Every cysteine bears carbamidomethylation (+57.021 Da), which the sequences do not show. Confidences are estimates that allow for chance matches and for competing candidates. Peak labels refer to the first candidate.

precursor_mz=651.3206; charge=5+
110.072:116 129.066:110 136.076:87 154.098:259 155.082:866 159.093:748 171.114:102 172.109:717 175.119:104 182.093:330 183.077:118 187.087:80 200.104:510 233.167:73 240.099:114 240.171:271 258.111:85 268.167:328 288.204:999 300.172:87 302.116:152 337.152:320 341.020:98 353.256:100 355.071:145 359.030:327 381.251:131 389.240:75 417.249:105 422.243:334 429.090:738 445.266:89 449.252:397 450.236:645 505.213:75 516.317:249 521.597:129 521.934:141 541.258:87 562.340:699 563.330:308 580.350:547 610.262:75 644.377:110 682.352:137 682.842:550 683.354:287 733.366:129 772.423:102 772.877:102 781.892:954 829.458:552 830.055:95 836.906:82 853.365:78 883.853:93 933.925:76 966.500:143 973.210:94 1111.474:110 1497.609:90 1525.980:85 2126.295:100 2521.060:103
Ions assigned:
  110.072 immonium H
  129.066 int. GA
  155.082 int. PG
  159.093 immonium W
  171.114 int. GL
  172.109 a2
  175.119 y1
  182.093 b2-H2O
  183.077 b2-NH3
  200.104 b2
  240.099 int. QE-H2O
  258.111 int. QE
  268.167 int. PGL
  288.204 y2
  300.172 int. LW
  302.116 int. WD
  337.152 b4-NH3
  381.251 int. PGLL
  417.249 y3
  449.252 b5-H2O
  450.236 b5-NH3
  516.317 y4
  521.597 y16(3+)
  521.934 y16(3+) M+1
  562.340 b6-H2O
  580.350 b6
  644.377 y6
  682.842 y14(2+)
  733.366 y15(2+)
  781.892 y16(2+)
  829.458 y9
Leading candidate: QAPGLLWDASHQQEQPTSSSHHGGAGAVEIR as its M+1 isotope
Confidence in the match: 90%
Monoisotopic mass: 3250.5504 Da; Matched intensity: 69%

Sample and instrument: Taxonomy: Homo sapiens. Protease: trypsin. Fragmented by HCD.